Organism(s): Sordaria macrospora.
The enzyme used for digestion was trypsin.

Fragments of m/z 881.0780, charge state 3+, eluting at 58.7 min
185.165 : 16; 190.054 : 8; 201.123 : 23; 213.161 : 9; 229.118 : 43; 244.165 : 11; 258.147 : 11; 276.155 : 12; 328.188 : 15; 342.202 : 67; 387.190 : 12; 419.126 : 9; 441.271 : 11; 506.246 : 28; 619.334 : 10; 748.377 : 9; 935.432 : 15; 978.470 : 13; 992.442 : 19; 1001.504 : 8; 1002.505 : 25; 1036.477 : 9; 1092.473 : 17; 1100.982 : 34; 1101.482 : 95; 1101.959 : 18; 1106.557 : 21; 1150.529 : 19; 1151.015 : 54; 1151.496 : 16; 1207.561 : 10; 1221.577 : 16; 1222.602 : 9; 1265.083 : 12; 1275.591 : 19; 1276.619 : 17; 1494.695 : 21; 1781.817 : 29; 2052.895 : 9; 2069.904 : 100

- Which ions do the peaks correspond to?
  - y2 +EK, 276.155
- y4 +TE, 506.246
- y5 +I, 619.334
- y6 +E, 748.377
- y8 +TE, 978.470
- y9 +K, 1106.557
- y10 +D, 1221.577
- y12 +SW, 1494.695
- y15 +GTE, 1781.817
- y18 +SNS, 2069.904
- y19++ +M, 1100.982
- y20++ +V, 1150.529
- b2 +ID, 229.118
- b3 +I, 342.202
- b4 +V, 441.271
- y2-H2O, 258.147
- y3-H2O, 387.190
- y18-NH3, 2052.895
- y19-NH3++, 1092.473
- a2, 201.123
- internal IV-CO, 185.165
- internal IV, 213.161
- internal DIV, 328.188

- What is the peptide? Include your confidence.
  IDIVMSNSGTESWDKTEEITEEK - high